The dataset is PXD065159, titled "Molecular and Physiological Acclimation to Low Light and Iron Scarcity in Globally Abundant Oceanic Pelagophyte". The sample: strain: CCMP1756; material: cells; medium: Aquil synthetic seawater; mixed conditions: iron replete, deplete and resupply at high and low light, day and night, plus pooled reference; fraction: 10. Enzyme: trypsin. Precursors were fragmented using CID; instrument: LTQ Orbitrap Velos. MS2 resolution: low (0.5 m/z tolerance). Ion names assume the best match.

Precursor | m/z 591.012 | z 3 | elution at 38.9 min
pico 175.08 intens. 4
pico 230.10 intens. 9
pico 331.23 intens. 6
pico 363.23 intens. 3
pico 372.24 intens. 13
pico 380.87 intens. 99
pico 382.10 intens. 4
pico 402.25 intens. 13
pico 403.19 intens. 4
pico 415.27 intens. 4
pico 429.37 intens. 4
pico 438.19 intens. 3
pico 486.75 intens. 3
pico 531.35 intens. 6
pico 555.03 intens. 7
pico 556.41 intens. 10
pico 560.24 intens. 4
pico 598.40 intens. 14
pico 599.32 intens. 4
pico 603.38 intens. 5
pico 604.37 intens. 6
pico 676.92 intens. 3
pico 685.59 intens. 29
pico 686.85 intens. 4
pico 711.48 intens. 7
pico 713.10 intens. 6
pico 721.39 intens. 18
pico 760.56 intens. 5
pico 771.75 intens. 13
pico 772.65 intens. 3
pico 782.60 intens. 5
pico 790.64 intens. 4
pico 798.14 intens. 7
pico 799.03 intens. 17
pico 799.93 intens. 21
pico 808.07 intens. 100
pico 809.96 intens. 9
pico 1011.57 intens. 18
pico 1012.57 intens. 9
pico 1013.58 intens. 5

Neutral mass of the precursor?
From (m/z − 1.00728) × 3 we get 1770.014 Da.

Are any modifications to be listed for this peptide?
Yes, the peptide bears a TMT 6/10/11-plex tag on the N-terminus and a TMT 6/10/11-plex tag on K10.

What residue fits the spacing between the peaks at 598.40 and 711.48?
Gap of 113.08 observed, consistent with residue mass 113.08 for leucine or isoleucine (L/I).

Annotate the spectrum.
175.08	y1
760.56	y5
380.87	y5 2+
438.19	y6 2+
685.59	y11 2+
721.39	y12 2+
331.23	b1
402.25	b2
598.40	b4
711.48	b5
782.60	b6
1011.57	b8
799.03	b12 2+
429.37	y6-H2O 2+
403.19	b2 isotope
599.32	b4 isotope
1012.57	b8 isotope

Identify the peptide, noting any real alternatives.
#1 [TMT6plex]-TAPVIANDGK[TMT6plex]GNR	99%

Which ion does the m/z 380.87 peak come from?
Ion: y5 2+. m/z: 380.87. Corresponds to the last 5 residues (GKGNR), charge 2+.

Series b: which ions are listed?
b1, b2, b4, b5, b6, b8 and b12.

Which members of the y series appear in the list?
y1, y5, y6, y11 and y12.

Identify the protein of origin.
Uncharacterized protein (PECAL_2P24290, A0A8J2WVS5), residues 194 to 206.